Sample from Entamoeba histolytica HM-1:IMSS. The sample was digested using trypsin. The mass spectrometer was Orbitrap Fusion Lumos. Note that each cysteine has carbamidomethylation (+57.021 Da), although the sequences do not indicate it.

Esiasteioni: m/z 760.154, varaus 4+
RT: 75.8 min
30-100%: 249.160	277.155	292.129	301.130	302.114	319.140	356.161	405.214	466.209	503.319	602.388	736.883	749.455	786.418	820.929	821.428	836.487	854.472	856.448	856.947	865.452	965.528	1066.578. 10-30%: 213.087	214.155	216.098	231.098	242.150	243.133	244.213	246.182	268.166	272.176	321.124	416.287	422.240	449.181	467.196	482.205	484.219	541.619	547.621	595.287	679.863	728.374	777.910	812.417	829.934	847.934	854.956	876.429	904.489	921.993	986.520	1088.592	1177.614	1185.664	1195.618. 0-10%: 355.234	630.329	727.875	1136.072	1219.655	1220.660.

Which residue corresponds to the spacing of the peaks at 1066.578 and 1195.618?
Subtraction gives 129.040, which matches the residue mass of glutamate (E) (129.043).

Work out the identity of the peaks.
213.087 -> internal DP; 214.155 -> a2; 231.098 -> internal ET; 242.150 -> b2; 243.133 -> internal IE; 246.182 -> y2; 355.234 -> b3; 416.287 -> y4; 484.219 -> internal DRDP; 503.319 -> y5; 602.388 -> y6; 630.329 -> b11^2; 679.863 -> b12^2; 727.875 -> b13-H2O^2; 728.374 -> b13-NH3^2; 736.883 -> b13^2; 749.455 -> y7; 777.910 -> b14-NH3^2; 786.418 -> b14^2; 820.929 -> b15-H2O^2; 821.428 -> b15-NH3^2; 829.934 -> b15^2; 836.487 -> y8; 854.472 -> b7; 856.448 -> b16-H2O^2; 856.947 -> b16-NH3^2; 865.452 -> b16^2; 921.993 -> b17^2; 965.528 -> y9; 986.520 -> b18^2; 1066.578 -> y10; 1088.592 -> b9; 1136.072 -> b21-H2O^2; 1177.614 -> y11-H2O; 1195.618 -> y11

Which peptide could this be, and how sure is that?
- QLLLDRDPHGNVNVSAIETESFVSGIVK 99%

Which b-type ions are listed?
b2, b3, b7, b9, b11, b12, b13, b14, b15, b16, b17 and b18.

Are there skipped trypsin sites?
Yes, 1: after R6.

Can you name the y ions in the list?
y2, y4, y5, y6, y7, y8, y9, y10 and y11.

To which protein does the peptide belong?
Pyrophosphate--fructose 6-phosphate 1-phosphotransferase (EHI_000730, C4LZC2), residues 372 to 399.